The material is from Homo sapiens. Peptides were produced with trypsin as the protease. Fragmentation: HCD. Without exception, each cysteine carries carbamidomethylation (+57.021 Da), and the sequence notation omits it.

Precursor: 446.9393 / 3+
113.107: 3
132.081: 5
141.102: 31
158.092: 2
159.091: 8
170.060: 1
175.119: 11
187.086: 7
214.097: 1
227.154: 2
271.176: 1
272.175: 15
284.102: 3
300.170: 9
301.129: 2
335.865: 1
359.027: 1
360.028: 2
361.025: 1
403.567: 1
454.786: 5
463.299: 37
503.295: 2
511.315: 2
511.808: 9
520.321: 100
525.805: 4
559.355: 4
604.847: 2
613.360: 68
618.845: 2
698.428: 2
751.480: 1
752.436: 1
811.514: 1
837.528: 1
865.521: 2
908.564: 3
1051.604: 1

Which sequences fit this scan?
1. LWNPLRGTLLR 99%

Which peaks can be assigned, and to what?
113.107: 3 ?
132.081: 5 ?
141.102: 31 ?
158.092: 2 y(1)-NH3
159.091: 8 Imm-W
170.060: 1 ?
175.119: 11 y(1)
187.086: 7 ?
214.097: 1 ?
227.154: 2 ?
271.176: 1 y(2)-NH3
272.175: 15 a(2)
284.102: 3 ?
300.170: 9 b(2)
301.129: 2 WN internal
335.865: 1 ?
359.027: 1 ?
360.028: 2 ?
361.025: 1 ?
403.567: 1 ?
454.786: 5 y(8)-NH3++
463.299: 37 y(8)++
503.295: 2 ?
511.315: 2 y(9)-H2O++
511.808: 9 y(9)-NH3++
520.321: 100 y(9)++
525.805: 4 ?
559.355: 4 y(5)
604.847: 2 y(10)-NH3++
613.360: 68 y(10)++
618.845: 2 ?
698.428: 2 y(6)-NH3
751.480: 1 ?
752.436: 1 ?
811.514: 1 y(7)-NH3
837.528: 1 ?
865.521: 2 ?
908.564: 3 y(8)-NH3
1051.604: 1 b(9)

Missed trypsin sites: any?
n = 1; after R6.

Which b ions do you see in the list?
b2 and b9.

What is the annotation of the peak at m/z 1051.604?
The annotation at m/z 1051.604 is b(9), which stands for the first 9 residues (LWNPLRGTL), charge 1+.